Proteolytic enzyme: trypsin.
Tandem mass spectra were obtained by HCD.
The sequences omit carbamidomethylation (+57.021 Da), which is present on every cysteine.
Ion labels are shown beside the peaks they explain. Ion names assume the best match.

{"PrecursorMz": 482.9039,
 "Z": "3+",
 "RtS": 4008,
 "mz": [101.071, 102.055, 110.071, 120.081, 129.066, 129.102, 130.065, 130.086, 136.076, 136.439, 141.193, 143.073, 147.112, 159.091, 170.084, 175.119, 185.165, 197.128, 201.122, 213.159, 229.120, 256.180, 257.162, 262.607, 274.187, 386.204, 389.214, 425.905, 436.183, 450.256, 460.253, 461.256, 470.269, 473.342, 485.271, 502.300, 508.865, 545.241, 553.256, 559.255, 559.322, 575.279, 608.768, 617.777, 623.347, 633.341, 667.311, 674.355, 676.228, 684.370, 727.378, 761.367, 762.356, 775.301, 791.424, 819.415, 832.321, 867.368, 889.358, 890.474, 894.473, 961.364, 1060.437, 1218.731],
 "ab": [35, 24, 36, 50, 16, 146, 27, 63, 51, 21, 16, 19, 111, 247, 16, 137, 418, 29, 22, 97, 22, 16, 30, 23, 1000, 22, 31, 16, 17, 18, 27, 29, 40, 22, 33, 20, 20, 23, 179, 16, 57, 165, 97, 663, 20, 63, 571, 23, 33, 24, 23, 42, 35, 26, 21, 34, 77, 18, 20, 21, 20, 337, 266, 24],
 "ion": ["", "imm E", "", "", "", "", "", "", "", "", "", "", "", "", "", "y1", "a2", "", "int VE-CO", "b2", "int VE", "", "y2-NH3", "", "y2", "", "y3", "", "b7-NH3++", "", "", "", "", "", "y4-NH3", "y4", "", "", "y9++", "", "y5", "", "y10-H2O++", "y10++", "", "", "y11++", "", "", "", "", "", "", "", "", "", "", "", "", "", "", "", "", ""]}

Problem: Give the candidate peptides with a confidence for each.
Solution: IVECRDDGIDVR (prob. 99%)